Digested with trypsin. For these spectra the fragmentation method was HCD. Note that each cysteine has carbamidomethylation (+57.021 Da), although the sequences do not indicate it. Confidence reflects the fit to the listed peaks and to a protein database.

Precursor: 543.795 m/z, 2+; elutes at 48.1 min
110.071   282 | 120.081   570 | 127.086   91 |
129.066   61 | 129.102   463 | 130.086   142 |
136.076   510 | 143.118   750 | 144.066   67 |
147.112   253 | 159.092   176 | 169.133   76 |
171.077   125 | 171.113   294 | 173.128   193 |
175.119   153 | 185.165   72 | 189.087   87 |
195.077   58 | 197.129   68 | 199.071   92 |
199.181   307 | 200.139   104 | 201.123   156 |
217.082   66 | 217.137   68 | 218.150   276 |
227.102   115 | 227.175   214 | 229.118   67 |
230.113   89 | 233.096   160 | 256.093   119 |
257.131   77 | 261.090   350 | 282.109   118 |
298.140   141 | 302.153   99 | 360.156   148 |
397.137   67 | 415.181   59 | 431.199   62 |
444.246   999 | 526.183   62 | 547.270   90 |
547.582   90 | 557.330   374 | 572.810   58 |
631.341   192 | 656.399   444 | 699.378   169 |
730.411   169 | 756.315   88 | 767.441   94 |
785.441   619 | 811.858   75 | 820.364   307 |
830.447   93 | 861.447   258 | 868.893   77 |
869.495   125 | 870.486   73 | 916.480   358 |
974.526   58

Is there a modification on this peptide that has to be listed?
No modification to report.

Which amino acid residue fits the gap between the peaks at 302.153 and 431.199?
Peak-to-peak difference 129.046; matches glutamate (E), residue mass 129.043.

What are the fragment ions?
147.112 y1+
218.150 y2+
444.246 y4+
557.330 y5+
656.399 y6+
785.441 y7+
916.480 y8+
171.113 b2+
302.153 b3+
431.199 b4+
129.102 y1-H2O+
130.086 y1-NH3+
200.139 y2-H2O+
201.123 y2-NH3+
143.118 a2+
298.140 int PEA
360.156 int MEV

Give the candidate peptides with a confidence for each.
GLMEVLPEAK
Reliability: 0.99

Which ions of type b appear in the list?
b2, b3 and b4.

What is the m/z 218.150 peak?
The identity of the m/z 218.150 peak is y2+: the last 2 residues (AK), charge 1+.

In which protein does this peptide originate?
ADP-ribosylhydrolase ARH1 (Adprh, P54923, Mus musculus), residues 199 to 208.

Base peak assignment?
m/z 444.246 is assigned as y4+, that is, the last 4 residues (PEAK), charge 1+.